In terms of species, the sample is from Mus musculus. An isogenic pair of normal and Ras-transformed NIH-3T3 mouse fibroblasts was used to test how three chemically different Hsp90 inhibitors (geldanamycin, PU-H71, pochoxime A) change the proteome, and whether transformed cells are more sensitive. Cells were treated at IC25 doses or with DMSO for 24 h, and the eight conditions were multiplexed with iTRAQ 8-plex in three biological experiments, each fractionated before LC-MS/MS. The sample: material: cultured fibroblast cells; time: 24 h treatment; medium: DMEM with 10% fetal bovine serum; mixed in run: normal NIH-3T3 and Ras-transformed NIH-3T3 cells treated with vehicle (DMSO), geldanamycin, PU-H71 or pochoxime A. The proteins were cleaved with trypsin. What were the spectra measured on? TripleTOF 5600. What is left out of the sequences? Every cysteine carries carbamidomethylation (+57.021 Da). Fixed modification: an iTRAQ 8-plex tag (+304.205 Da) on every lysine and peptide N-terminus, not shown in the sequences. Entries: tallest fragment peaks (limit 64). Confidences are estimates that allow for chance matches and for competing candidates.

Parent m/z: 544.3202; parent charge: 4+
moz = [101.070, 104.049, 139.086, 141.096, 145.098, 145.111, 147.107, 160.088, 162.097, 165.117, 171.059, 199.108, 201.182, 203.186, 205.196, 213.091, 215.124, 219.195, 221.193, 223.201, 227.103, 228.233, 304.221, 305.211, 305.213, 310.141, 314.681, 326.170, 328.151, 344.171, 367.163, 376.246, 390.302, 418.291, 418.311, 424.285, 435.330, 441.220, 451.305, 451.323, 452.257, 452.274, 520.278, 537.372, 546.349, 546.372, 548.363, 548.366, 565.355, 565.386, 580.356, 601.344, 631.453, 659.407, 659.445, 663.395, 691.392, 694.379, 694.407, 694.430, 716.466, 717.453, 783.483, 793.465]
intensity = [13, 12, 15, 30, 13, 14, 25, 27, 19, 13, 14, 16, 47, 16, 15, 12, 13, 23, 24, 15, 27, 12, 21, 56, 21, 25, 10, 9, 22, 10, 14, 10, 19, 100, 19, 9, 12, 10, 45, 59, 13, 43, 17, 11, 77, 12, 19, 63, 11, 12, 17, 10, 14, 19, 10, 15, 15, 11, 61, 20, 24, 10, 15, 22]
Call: LQLGPETLLQDNPK [0.90]
Elemental formula: C83[13C]14H164N24[15N]2O29
Calculated monoisotopic mass: 2173.2568 Da
Share of listed intensity explained: 31%
Bond coverage: 6 of 13
From protein: Alpha-methylacyl-CoA racemase (Amacr, O09174)
Position in protein: 87-100
Assigned peaks: 451.32 y1, 548.37 y2, 418.29 b1, 546.35 b2, 659.45 b3, 716.47 b4, 390.30 a1, 631.45 a3, 310.14 internal PET-H2O, 328.15 internal PET, 101.07 imm Q, 305.21 intact tag